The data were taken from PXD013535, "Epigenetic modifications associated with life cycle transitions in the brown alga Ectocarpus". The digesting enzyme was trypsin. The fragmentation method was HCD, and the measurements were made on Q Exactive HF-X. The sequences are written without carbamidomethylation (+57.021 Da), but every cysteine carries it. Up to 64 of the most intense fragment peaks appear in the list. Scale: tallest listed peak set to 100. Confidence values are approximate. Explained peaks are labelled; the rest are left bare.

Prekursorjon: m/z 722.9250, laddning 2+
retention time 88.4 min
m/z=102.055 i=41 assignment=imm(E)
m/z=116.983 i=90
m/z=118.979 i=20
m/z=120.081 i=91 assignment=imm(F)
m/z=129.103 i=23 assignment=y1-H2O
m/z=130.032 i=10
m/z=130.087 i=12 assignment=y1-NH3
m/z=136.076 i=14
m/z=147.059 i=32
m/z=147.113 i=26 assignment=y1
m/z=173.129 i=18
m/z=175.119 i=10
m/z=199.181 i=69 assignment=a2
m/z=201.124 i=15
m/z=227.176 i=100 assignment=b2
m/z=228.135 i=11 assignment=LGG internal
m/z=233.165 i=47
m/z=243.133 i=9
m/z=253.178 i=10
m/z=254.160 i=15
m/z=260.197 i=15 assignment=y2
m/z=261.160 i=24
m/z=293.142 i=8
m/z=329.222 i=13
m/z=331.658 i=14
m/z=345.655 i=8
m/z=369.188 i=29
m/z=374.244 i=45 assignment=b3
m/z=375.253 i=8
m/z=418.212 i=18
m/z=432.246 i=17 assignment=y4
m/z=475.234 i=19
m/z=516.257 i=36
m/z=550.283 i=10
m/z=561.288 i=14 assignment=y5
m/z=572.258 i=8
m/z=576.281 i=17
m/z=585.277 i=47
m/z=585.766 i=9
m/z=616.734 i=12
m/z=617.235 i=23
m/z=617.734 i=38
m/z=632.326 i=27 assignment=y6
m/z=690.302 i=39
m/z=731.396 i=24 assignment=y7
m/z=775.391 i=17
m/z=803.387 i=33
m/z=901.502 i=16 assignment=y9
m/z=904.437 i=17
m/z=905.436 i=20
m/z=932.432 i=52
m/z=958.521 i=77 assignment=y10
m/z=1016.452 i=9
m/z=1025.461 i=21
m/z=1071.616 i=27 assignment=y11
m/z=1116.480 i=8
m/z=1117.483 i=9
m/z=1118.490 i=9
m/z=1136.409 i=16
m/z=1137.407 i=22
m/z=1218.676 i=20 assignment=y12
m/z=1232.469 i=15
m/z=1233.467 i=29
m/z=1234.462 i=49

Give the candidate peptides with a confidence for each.
LLFLGGLVAEGDIK, very strong

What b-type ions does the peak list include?
b2 and b3.

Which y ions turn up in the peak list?
y1, y2, y4, y5, y6, y7, y9, y10, y11 and y12.

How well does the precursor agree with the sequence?
Theoretical m/z 722.9241; mass error +1.2 ppm.

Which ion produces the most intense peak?
m/z 227.176 is b2: the first 2 residues (LL), charge 1+.